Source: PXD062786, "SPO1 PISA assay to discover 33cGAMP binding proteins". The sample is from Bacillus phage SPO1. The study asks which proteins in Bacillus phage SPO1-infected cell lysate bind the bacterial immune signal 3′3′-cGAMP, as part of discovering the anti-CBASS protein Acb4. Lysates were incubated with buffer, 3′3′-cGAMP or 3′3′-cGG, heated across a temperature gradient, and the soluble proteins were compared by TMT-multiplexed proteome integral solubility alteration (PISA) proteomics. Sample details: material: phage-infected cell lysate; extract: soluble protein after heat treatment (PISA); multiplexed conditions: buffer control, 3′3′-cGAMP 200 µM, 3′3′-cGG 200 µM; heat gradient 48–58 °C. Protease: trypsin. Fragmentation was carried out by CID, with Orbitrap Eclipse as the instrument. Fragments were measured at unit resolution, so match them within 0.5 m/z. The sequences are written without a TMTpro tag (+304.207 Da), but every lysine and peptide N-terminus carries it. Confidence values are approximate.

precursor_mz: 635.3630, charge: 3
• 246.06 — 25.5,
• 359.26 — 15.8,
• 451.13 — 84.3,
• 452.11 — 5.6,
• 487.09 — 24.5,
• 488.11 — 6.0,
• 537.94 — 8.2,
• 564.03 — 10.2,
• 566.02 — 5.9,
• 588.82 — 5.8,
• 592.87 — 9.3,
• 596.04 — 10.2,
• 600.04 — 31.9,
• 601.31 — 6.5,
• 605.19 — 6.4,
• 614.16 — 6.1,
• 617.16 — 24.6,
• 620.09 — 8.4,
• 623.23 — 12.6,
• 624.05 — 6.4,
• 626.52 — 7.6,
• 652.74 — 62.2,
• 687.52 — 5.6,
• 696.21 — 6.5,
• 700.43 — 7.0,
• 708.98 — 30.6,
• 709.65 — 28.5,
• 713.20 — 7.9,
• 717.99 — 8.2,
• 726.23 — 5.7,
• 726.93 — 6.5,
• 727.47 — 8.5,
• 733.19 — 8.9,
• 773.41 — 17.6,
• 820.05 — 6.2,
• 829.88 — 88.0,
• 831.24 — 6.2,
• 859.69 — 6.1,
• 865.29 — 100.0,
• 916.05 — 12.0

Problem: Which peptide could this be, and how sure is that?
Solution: AQTLTDEQILQLAR
Probability correct: 99%

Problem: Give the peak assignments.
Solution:
* 246.06 = y2
* 359.26 = y3
* 487.09 = y4
* 600.04 = y5
* 713.20 = y6
* 605.19 = b3
* 717.99 = b4
* 596.04 = b8^2
* 652.74 = b9^2
* 708.98 = b10^2
* 773.41 = b11^2
* 829.88 = b12^2
* 865.29 = b13^2
* 696.21 = y6-NH3
* 488.11 = y4 isotope

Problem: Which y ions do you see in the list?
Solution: y2, y3, y4, y5 and y6.

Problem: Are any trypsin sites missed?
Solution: Zero missed sites.

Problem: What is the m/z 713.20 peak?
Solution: That peak, m/z 713.20, is y6: the last 6 residues (ILQLAR), charge 1+.